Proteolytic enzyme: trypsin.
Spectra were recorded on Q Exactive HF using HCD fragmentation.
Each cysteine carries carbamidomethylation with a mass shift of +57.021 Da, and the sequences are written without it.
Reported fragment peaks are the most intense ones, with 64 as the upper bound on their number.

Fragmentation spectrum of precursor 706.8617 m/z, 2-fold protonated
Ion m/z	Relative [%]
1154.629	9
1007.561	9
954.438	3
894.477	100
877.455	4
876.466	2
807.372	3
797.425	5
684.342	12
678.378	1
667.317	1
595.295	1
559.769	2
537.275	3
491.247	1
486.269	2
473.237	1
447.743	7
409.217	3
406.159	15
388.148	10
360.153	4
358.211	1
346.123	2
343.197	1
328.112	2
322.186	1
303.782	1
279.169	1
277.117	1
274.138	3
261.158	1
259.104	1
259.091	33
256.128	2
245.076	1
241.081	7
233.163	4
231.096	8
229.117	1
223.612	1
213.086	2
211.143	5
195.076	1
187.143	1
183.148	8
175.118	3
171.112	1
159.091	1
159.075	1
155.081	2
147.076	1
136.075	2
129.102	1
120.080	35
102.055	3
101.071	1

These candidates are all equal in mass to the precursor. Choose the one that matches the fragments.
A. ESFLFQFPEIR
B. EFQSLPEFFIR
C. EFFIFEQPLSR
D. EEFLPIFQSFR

Choice D, EEFLPIFQSFR.

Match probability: 0.99
Peak annotations: imm Q 101.071, a1 102.055, imm F 120.080, y1 175.118, internal LP-CO 183.148, internal LP 211.143, a2 231.096, internal FL-CO 233.163, b2-H2O 241.081, b2 259.091, internal EF-H2O 259.104, internal FL 261.158, internal EF 277.117, y2 322.186, internal FLP 358.211, b3-H2O 388.148, b3 406.159, y3 409.217, y7(2+) 447.743, internal PIFQ 486.269, y4 537.275, y5-NH3 667.317, y5 684.342, y6 797.425, y7-H2O 876.466, y7-NH3 877.455, y7 894.477, y8 1007.561, y9 1154.629